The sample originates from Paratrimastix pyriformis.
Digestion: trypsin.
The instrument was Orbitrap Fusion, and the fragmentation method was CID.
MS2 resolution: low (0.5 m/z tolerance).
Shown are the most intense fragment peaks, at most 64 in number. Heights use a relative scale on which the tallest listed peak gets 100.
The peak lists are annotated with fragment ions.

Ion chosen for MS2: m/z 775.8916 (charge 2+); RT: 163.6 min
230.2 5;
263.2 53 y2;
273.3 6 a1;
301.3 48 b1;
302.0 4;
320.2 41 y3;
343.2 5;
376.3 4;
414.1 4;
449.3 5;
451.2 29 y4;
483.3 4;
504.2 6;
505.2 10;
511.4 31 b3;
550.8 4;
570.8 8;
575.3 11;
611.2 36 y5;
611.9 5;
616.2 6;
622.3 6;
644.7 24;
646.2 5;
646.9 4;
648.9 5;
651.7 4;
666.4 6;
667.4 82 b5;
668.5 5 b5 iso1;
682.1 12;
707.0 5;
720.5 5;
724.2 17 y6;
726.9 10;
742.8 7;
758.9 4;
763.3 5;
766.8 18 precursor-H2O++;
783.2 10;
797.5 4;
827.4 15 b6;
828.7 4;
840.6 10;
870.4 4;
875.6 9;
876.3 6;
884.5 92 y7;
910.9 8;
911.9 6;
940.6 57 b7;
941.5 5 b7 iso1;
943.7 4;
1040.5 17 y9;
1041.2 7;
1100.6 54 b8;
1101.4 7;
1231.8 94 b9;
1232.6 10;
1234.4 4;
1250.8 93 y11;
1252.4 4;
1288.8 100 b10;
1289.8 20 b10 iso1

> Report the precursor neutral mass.
Computed: 1549.769 Da. Method: (m/z − 1.00728) × 2.

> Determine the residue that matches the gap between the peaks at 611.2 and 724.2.
The gap is 113.0, which matches leucine or isoleucine (L/I), residue mass 113.1.

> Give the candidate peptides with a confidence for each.
(+229.16)-APLGVC(+57.02)LC(+57.02)MGPF (almost certain)

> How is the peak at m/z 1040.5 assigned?
m/z 1040.5 = y9; the last 9 residues (GVCLCMGPF), charge 1+.

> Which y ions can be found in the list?
y2, y3, y4, y5, y6, y7, y9 and y11.